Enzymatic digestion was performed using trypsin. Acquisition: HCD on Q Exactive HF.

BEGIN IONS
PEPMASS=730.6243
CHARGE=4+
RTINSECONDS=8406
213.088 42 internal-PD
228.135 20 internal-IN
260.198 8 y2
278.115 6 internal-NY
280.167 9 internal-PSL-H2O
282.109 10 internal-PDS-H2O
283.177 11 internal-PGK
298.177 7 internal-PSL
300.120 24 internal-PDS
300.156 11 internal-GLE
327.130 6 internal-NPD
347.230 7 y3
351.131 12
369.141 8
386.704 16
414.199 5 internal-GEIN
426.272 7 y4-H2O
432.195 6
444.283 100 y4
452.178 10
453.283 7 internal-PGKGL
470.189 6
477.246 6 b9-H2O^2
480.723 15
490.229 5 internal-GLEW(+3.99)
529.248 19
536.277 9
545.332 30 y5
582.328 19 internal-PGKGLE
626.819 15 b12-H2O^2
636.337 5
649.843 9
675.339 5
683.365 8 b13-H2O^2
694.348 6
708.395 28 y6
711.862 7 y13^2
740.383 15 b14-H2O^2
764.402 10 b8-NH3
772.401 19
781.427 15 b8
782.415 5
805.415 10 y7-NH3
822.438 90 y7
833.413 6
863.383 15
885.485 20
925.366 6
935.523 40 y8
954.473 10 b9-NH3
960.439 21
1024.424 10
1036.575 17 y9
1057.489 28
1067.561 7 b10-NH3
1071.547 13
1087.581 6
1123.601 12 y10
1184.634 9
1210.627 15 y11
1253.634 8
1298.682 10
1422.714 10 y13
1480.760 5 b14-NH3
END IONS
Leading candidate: QAPGKGLEW(+3.99)IGEINPDSSTINYTPSLK
Match confidence: weak
Precursor neutral mass: 2918.468 Da